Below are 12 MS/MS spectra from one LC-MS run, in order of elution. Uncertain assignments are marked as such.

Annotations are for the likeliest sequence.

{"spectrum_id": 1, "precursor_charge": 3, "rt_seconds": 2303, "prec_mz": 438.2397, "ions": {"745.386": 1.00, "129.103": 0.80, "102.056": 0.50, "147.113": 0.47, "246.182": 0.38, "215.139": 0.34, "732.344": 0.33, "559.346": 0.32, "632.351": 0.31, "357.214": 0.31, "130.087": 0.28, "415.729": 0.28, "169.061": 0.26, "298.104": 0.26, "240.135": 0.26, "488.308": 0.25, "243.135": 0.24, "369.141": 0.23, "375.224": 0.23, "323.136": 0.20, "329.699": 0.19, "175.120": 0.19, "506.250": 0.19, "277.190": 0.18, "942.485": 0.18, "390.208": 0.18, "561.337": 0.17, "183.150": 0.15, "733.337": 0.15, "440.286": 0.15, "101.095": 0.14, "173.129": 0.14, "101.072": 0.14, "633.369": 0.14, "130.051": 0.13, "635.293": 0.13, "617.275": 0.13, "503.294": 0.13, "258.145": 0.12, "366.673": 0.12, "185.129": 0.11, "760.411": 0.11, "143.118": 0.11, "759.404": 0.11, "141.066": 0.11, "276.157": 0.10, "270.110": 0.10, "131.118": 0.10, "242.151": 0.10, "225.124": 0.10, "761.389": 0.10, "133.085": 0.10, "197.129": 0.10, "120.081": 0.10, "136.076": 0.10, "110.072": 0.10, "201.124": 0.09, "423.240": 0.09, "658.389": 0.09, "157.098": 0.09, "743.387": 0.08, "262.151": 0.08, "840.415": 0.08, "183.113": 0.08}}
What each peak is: 147.11 is y1+ | 276.16 is y2+ | 506.25 is y4+ | 635.29 is y5+ | 732.34 is y6+ | 366.67 is y6++ | 942.49 is y8+ | 243.14 is b2+ | 129.10 is y1-H2O+ | 130.09 is y1-NH3+ | 258.15 is y2-H2O+ | 617.28 is y5-H2O+ | 225.12 is b2-H2O+ | 215.14 is a2+ | 102.06 is imm E
Match: LEKPLPETEEK - 99%
From protein: Remodeling and spacing factor 1 (Rsf1, E9PWW9)

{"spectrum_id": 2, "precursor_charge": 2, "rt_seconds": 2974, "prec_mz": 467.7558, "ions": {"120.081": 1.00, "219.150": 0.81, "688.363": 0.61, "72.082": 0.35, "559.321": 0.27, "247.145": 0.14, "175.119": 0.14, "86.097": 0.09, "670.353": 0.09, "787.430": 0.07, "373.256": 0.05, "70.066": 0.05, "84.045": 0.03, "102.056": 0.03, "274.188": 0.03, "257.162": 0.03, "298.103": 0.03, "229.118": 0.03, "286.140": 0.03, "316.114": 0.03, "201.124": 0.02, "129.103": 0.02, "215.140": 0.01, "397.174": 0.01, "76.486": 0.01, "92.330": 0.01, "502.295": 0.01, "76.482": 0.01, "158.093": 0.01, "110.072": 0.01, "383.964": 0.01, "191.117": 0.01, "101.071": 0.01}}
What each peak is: 175.12 is y1+ | 274.19 is y2+ | 373.26 is y3+ | 502.30 is y4+ | 559.32 is y5+ | 688.36 is y6+ | 787.43 is y7+ | 247.15 is b2+ | 158.09 is y1-NH3+ | 257.16 is y2-NH3+ | 670.35 is y6-H2O+ | 219.15 is a2+ | 201.12 is internal-VE-CO | 229.12 is internal-VE | 286.14 is internal-VEG | 298.10 is internal-EGE-H2O | 316.11 is internal-EGE | 72.08 is imm V | 84.05 is imm E-H2O | 102.06 is imm E | 120.08 is imm F
Match: FVEGEVVR - 99%
From protein: Delta(14)-sterol reductase LBR (Lbr, Q3U9G9)

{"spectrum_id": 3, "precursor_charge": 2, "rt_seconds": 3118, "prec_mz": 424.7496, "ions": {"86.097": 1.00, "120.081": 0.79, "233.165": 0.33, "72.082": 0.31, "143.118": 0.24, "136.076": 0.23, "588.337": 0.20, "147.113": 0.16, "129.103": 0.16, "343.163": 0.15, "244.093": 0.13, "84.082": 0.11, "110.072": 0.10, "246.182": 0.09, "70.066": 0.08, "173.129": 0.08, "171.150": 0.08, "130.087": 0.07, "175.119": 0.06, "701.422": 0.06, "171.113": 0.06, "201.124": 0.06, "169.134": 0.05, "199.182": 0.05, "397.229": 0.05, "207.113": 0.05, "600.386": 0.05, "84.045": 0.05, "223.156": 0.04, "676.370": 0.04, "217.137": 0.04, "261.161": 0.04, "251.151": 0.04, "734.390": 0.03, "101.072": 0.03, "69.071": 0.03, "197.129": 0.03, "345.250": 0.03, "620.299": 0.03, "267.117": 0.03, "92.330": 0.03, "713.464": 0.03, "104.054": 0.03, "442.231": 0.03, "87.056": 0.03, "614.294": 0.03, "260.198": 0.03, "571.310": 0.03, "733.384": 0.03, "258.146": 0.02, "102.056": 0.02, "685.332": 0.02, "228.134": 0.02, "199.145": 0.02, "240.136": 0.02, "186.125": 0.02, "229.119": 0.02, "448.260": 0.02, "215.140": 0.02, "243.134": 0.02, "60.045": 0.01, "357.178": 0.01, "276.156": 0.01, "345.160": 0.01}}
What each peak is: 147.11 is y1+ | 246.18 is y2+ | 345.25 is y3+ | 588.34 is y5+ | 701.42 is y6+ | 261.16 is b2+ | 129.10 is y1-H2O+ | 130.09 is y1-NH3+ | 571.31 is y5-NH3+ | 233.17 is a2+ | 171.15 is internal-VV-CO | 199.15 is internal-VV | 201.12 is internal-EV-CO | 228.13 is internal-IN | 229.12 is internal-EV | 244.09 is internal-NE | 343.16 is internal-NEV | 357.18 is internal-INE | 442.23 is internal-NEVV | 72.08 is imm V | 84.05 is imm E-H2O | 84.08 is imm K-NH3 | 86.10 is imm L/I | 87.06 is imm N | 102.06 is imm E | 120.08 is imm F
Match: FINEVVK - 95%
From protein: 4-trimethylaminobutyraldehyde dehydrogenase (Aldh9a1, Q9JLJ2)

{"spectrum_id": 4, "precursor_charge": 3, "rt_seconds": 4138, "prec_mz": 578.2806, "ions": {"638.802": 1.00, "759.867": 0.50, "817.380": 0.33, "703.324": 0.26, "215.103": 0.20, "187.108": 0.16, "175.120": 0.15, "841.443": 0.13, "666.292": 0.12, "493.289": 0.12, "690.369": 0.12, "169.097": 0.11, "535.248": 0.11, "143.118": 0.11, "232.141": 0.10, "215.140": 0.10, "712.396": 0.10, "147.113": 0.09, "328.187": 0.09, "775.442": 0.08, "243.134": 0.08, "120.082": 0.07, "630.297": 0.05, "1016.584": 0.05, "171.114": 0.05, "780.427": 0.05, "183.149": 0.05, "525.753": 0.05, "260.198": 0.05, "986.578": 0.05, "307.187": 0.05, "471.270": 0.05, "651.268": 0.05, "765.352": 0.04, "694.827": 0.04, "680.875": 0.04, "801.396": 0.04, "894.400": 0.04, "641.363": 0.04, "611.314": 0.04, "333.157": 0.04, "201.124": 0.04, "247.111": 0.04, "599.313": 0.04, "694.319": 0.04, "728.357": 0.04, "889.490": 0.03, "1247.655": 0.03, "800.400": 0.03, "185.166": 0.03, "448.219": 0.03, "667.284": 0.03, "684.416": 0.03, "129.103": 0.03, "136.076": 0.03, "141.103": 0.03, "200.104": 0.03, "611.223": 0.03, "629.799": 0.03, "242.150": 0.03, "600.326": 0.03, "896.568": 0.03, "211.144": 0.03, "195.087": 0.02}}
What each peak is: 175.12 is y1+ | 232.14 is y2+ | 448.22 is y4+ | 535.25 is y5+ | 666.29 is y6+ | 765.35 is y7+ | 894.40 is y8+ | 525.75 is y9++ | 638.80 is y11++ | 703.32 is y12++ | 759.87 is y13++ | 817.38 is y14++ | 215.10 is b2+ | 328.19 is b3+ | 629.80 is y11-H2O++ | 694.32 is y12-H2O++ | 187.11 is a2+ | 215.14 is internal-LE-CO | 243.13 is internal-LE | 611.31 is internal-PEREV
Match: VDLEPEREVMSSEGR - 99%
From protein: Ras-related protein Rap-2c (Rap2c, Q8BU31)

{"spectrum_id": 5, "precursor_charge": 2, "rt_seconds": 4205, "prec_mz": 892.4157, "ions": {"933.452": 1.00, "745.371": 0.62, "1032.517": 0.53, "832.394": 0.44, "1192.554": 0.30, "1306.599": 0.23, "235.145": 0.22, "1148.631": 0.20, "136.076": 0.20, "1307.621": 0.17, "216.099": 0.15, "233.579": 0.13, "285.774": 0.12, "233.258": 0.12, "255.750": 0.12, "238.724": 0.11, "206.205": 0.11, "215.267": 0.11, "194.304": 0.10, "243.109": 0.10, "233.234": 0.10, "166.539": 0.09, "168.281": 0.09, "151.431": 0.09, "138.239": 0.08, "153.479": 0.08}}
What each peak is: 745.37 is y6+ | 832.39 is y7+ | 933.45 is y8+ | 1032.52 is y9+ | 1192.55 is y10+ | 1306.60 is y11+ | 235.15 is a2+ | 216.10 is internal-SQ | 243.11 is internal-QN | 136.08 is imm Y
Match: YVSQNC[+57.0215]VTSPMNIDR - 90%
From protein: Histone-lysine N-methyltransferase EHMT1 (Ehmt1, Q5DW34)

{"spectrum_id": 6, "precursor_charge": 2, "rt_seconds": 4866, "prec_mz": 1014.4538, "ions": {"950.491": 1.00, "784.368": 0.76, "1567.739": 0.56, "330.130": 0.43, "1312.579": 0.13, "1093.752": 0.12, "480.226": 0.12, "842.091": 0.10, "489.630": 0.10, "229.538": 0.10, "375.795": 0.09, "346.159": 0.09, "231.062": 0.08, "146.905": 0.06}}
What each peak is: 1567.74 is y13+ | 784.37 is y13++ | 231.06 is b2+ | 330.13 is b3+
Match: DDVMPGTYC[+57.0215]EIDLDKEK - 60%; else another sequence or form - 40%

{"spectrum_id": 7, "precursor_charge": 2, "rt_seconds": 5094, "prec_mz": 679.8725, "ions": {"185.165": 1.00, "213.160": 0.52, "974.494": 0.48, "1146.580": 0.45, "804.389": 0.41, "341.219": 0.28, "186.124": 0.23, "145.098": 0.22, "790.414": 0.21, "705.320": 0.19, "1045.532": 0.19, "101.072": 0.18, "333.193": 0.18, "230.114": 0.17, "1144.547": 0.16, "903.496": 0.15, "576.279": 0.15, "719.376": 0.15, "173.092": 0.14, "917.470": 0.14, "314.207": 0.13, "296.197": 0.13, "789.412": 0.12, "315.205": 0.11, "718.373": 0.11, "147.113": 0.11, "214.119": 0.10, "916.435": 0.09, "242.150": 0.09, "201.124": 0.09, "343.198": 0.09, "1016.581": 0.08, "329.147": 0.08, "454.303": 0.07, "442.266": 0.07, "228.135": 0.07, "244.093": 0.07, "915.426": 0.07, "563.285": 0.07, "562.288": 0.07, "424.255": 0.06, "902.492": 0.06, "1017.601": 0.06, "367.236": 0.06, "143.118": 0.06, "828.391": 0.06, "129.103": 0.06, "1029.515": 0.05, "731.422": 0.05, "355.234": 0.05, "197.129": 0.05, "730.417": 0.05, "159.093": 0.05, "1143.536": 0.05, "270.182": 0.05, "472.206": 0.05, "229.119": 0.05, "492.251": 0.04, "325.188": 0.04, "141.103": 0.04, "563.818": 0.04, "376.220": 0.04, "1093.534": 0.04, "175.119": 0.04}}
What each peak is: 147.11 is y1+ | 333.19 is y2+ | 576.28 is y4+ | 705.32 is y5+ | 804.39 is y6+ | 917.47 is y7+ | 974.49 is y8+ | 1045.53 is y9+ | 1146.58 is y10+ | 213.16 is b2+ | 314.21 is b3+ | 442.27 is b5+ | 129.10 is y1-H2O+ | 296.20 is b3-H2O+ | 367.24 is b4-H2O+ | 424.26 is b5-H2O+ | 185.17 is a2+ | 145.10 is internal-TA-CO | 173.09 is internal-TA | 201.12 is internal-VT | 229.12 is internal-VE | 230.11 is internal-TAG | 242.15 is internal-AGI | 244.09 is internal-EN | 270.18 is internal-GIV | 343.20 is internal-TAGI | 472.21 is internal-VENE | 159.09 is imm W
Match: LVTAGIVENEWK - 99%
From protein: B-lymphocyte antigen CD20 (Ms4a1, P19437)
Probable second peptide in the scan: IVQLLAGVADQTK, 2+, precursor 678.40. Ions: 341.22 is b3+ | 376.22 is y3+ | 454.30 is b4+ | 718.37 is y7+ | 789.41 is y8+ | 902.49 is y9+

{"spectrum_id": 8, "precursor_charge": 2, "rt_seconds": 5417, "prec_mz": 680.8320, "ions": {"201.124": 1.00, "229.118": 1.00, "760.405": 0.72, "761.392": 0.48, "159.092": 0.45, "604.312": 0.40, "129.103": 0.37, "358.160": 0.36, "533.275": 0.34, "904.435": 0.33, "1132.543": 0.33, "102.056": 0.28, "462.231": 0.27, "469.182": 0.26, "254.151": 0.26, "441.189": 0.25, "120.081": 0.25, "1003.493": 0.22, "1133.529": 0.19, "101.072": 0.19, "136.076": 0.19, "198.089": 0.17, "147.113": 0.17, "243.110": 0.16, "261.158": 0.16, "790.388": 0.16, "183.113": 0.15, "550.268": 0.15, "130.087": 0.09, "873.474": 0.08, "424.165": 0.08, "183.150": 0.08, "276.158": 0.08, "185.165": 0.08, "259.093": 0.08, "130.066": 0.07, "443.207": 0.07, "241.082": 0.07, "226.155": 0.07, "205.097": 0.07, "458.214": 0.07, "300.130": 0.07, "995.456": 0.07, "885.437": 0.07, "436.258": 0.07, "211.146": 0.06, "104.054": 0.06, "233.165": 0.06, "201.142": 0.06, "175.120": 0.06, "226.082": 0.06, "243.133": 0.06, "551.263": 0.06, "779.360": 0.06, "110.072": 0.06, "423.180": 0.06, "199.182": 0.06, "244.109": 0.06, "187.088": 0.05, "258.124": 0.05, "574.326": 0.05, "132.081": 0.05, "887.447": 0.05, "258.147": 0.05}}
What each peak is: 147.11 is y1+ | 276.16 is y2+ | 462.23 is y3+ | 533.28 is y4+ | 604.31 is y5+ | 790.39 is y6+ | 904.44 is y7+ | 1003.49 is y8+ | 1132.54 is y9+ | 229.12 is b2+ | 358.16 is b3+ | 129.10 is y1-H2O+ | 130.09 is y1-NH3+ | 258.15 is y2-H2O+ | 201.12 is a2+ | 241.08 is internal-EE-H2O | 258.12 is internal-WA | 259.09 is internal-EE | 443.21 is internal-NWAA | 102.06 is imm E | 159.09 is imm W
Match: VEEVNWAAWEK - 99%
From protein: Transient receptor potential cation channel subfamily V member 2 (Trpv2, Q9WTR1)

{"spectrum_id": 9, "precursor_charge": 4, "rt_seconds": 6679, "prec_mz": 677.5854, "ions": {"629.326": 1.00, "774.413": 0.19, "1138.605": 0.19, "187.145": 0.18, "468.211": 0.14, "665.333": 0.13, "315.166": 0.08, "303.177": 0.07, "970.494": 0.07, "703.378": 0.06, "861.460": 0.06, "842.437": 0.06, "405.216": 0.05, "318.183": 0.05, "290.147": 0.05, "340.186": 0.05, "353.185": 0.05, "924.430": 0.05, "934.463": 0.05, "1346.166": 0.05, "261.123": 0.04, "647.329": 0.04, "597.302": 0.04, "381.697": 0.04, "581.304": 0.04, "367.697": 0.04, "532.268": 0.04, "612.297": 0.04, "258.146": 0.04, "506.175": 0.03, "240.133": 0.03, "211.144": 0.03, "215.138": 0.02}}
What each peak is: 290.15 is y2+ | 532.27 is y4+ | 629.33 is y5+ | 315.17 is y5++ | 842.44 is y7+ | 970.49 is y8+ | 258.15 is b2+ | 665.33 is b5+ | 381.70 is b6++ | 612.30 is y5-NH3+ | 240.13 is b2-H2O+ | 647.33 is b5-H2O+ | 924.43 is b15-H2O++ | 211.14 is internal-PI | 261.12 is internal-PY | 340.19 is internal-IPE
Match: EKPYFPIPEDC[+57.0215]TFIQNVPLEDR - 90%
From protein: Heterogeneous nuclear ribonucleoprotein U (Hnrnpu, Q8VEK3)

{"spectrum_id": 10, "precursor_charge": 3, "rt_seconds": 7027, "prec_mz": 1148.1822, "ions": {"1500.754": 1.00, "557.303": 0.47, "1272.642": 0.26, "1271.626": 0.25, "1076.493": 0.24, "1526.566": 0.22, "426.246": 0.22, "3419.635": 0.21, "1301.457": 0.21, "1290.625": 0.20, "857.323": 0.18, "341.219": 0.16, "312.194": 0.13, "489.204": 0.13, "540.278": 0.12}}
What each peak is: 557.30 is y5+ | 1076.49 is y10+ | 1290.63 is y12+ | 1500.75 is y14+ | 1301.46 is b12+ | 1526.57 is b14+ | 540.28 is y5-NH3+ | 312.19 is internal-PIT
Match: FC[+57.0215]ASGPYGGEDC[+57.0215]PQWMVPITISTSEDPNQAK - 60%; else another sequence or form - 40%

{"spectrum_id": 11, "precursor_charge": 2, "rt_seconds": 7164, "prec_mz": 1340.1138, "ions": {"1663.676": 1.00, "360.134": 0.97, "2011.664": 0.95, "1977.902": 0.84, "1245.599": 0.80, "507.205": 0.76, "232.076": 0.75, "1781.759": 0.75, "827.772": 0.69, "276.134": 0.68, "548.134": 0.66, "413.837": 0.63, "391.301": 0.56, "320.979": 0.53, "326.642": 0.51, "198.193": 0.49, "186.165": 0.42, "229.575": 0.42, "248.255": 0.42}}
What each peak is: 1245.60 is y12+ | 1663.68 is y15+ | 232.08 is b2+ | 360.13 is b3+ | 507.21 is b4+
Match: AC[+57.0215]QFPVSLLEEC[+57.0215]SGVTDANFGYSK - 60%; else another sequence or form - 40%

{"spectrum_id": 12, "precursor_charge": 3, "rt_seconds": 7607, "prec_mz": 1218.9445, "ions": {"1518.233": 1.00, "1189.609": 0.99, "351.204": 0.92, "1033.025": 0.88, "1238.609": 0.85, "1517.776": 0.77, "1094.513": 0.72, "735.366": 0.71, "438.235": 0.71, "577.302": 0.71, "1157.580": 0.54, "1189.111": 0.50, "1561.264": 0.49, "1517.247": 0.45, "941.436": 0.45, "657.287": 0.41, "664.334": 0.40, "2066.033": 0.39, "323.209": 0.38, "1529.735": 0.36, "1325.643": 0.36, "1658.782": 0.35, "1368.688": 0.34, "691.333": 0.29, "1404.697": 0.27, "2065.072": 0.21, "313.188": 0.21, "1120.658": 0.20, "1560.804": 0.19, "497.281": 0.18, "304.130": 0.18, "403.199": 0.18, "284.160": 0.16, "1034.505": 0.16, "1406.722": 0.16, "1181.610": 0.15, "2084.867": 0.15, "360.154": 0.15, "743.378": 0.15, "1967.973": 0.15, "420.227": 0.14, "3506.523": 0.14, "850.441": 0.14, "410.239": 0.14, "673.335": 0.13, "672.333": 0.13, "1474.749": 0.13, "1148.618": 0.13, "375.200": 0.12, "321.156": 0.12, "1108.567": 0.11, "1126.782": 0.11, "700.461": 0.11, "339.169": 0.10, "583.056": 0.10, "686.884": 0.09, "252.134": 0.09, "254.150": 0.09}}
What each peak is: 351.20 is y3+ | 577.30 is y5+ | 691.33 is y6+ | 941.44 is y8+ | 1238.61 is y11+ | 1325.64 is y12+ | 1529.74 is y14+ | 1658.78 is y15+ | 1967.97 is y18+ | 1033.03 is y19++ | 1189.11 is y22++ | 1368.69 is y25++ | 1517.25 is y28++ | 1157.58 is y33+++ | 339.17 is b4+ | 673.34 is y6-H2O+ | 321.16 is b4-H2O+ | 254.15 is a3+ | 252.13 is internal-PGP | 284.16 is internal-PVS | 313.19 is internal-PSK | 323.21 is internal-KPP | 360.15 is internal-PFD | 410.24 is internal-PSKP | 438.24 is internal-PGPVS | 657.29 is internal-PEAPFD | 1189.61 is y22++ 13C
Match: [+42.0106]-AAPGPVSPEAPFDPSKPPVIEGFSPTVYSNPEGFK - 85%; else another sequence or form - 15%
From protein: HIG1 domain family member 2A (Higd2a, Q9CQJ1)

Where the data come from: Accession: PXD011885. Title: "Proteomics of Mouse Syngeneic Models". In terms of species, the sample is from Mus musculus. Sample conditions: strain: A20; tumor type: B cell lymphoma; extract: membrane-enriched fraction. Digestion enzyme: trypsin. The measurements used Q Exactive as the mass spectrometer and HCD for fragmentation.